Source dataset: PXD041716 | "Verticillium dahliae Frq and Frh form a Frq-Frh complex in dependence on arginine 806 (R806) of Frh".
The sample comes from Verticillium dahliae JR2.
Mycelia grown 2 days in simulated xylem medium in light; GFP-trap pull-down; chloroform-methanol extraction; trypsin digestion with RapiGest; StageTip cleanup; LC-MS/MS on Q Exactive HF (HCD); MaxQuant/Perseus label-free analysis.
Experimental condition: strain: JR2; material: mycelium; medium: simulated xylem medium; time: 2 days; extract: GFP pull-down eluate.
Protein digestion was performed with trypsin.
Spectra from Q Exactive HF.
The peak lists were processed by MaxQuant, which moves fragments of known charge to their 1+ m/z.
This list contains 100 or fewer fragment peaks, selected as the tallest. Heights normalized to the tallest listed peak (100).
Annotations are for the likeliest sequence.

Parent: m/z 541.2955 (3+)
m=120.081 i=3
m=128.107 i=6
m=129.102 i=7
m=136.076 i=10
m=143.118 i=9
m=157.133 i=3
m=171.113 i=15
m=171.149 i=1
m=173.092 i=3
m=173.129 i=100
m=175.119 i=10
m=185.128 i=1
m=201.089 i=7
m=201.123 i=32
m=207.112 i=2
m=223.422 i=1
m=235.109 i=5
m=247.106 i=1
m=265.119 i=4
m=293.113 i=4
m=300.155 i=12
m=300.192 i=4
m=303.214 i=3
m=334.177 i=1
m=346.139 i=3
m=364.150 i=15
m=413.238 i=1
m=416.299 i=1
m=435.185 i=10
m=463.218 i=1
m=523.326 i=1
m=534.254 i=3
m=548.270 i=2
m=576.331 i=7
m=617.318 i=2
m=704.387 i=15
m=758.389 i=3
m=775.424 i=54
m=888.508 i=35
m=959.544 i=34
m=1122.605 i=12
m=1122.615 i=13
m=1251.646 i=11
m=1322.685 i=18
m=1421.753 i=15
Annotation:
y1 175.119
y2 303.214
y3 416.299
y4 576.331
y5 704.387
y6 775.424
y7 888.508
y8 959.544
y9 1122.605
y10 1251.646
y11 1322.685
y12 1421.753
b2 201.123
b3 300.192
y10-H2O++ 617.318
a2 173.129
internal VA-CO 143.118
internal AI-CO 157.133
internal VA 171.113
internal AI 185.128
internal YA-CO 207.112
internal YA 235.109
internal EY-CO 265.119
internal EY 293.113
internal VAE 300.155
internal AEY-H2O 346.139
internal AEY 364.150
internal AEYA 435.185
internal VAEY 463.218
Imm-Y 136.076
Matches:
1. TVVAEYAIAQC[Carbamidomethyl]LKR | 99%
Calculated mass: 1620.8658 Da
Bonds covered: 12 of 13
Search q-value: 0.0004
Observed mass: 1620.865 Da